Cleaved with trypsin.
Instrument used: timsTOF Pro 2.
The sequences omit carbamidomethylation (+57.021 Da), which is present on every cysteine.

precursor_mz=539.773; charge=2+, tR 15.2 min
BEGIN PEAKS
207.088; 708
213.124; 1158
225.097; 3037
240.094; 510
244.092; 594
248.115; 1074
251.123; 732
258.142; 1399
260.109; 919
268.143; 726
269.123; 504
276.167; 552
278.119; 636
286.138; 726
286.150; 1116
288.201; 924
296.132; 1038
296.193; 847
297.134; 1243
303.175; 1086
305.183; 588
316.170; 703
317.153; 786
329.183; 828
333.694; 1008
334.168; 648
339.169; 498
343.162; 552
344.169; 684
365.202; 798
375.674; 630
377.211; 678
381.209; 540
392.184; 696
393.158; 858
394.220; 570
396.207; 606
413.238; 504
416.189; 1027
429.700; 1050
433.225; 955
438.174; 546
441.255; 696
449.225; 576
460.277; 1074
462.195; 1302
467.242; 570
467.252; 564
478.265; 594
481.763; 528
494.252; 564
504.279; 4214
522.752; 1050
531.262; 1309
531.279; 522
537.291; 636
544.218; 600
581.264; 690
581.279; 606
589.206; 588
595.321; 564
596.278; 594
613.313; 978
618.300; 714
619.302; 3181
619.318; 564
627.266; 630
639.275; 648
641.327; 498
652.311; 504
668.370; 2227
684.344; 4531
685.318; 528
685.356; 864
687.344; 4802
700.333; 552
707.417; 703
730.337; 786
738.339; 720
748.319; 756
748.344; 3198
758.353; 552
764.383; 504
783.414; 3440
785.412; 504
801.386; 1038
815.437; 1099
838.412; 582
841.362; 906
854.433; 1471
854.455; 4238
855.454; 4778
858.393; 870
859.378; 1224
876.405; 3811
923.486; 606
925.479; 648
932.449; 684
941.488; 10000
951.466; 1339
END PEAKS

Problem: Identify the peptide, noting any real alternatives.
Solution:
1. HSAVAYFQR (0.99)

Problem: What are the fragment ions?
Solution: 207.088 is b2-H2O, 225.097 is b2, 258.142 is int(SAV), 268.143 is a3, 278.119 is b3-H2O, 286.150 is y2-NH3, 296.132 is b3, 303.175 is y2, 329.183 is int(SAVA), 334.168 is y5-NH3++, 433.225 is y3-NH3, 531.262 is precursor-NH3++, 596.278 is y4-NH3, 613.313 is y4, 684.344 is y5, 758.353 is b7-H2O, 783.414 is y6, 854.455 is y7, 923.486 is y8-H2O, 941.488 is y8

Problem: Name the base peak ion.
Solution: The annotation at m/z 941.488 is y8, which stands for the last 8 residues (SAVAYFQR), charge 1+.

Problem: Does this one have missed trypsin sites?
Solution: It has none.